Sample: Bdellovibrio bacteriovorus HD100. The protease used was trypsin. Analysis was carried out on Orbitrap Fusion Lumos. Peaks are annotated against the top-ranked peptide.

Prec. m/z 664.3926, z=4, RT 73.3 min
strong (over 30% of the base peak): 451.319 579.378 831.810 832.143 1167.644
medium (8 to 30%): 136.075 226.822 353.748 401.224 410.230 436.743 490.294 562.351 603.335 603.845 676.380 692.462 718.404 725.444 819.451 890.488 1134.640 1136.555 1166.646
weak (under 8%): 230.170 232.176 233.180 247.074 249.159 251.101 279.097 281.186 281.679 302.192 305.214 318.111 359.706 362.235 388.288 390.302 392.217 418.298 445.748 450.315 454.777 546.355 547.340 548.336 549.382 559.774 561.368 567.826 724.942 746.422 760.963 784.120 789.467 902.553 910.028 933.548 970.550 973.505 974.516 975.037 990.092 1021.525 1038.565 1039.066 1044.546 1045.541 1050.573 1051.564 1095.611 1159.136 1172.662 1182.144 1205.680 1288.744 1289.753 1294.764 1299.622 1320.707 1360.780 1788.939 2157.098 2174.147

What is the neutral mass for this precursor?
By the relation M = (m/z − 1.00728) × 4, M is 2653.541 Da.

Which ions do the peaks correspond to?
b7²⁺ at 725.44, y3²⁺ at 353.75, y7 at 1134.64, b3 at 676.38, y5²⁺ at 454.78, b4 at 789.47, tag ion at 305.21, y8 at 1205.68, b8²⁺ at 760.96, b12²⁺ at 975.04, b1 at 418.30, y9 at 1320.71, y14³⁺ at 746.42, y7²⁺ at 567.83, b5 at 902.55, b2 at 547.34, a1 at 390.30, y11²⁺ at 933.55, y12²⁺ at 990.09

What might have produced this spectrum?
[+304.2071]-LEEILK[+304.2071]DAPESDK[+304.2071]VR
Confidence in the match: 99%
Likely co-fragmented peptide: [+304.2071]-GQIDTAMDYLQK[+304.2071]/3 at m/z 664.36, with y1 at 451.32, b2 at 490.29, y2 at 579.38, y3 at 692.46, b4 at 718.40, b5 at 819.45, b6 at 890.49, y5 at 970.55, b7 at 1021.53, b8 at 1136.56, b9 at 1299.62